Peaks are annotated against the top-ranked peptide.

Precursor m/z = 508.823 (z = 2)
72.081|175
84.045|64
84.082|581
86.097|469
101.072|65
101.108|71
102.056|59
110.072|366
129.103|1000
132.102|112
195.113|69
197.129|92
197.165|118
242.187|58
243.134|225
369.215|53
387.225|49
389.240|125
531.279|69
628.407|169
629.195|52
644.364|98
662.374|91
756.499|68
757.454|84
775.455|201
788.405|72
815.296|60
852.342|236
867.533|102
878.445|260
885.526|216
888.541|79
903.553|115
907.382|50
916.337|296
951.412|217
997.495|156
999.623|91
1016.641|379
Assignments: 132.10 y1, 389.24 y3, 662.37 y6, 775.46 y7, 888.54 y8, 242.19 b2, 628.41 b6, 756.50 b7, 243.13 y2-H2O, 644.36 y6-H2O, 757.45 y7-H2O, 867.53 b8-H2O, 101.11 a1, 1016.64 precursor, 387.23 int(LSSV), 72.08 immonium V, 84.05 immonium E-H2O, 84.08 immonium K-NH3, 86.10 immonium L/I, 102.06 immonium E
Likeliest peptide: KLLSSVKEI 99%
Modifications: none | Cleavages seen: 6 of 8 | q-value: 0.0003 | Protein match: Tyrosine-protein kinase ABL1 (ABL1, P00519) | Organism: Homo sapiens

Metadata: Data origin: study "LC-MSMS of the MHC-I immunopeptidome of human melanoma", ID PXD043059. In terms of species, the sample is from Homo sapiens. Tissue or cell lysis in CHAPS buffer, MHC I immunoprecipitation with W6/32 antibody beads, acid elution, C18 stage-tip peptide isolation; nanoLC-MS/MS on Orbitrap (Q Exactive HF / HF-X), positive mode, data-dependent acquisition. Experimental condition: extract: MHC class I immunoprecipitated peptides. Digestion protocol: none (no protease).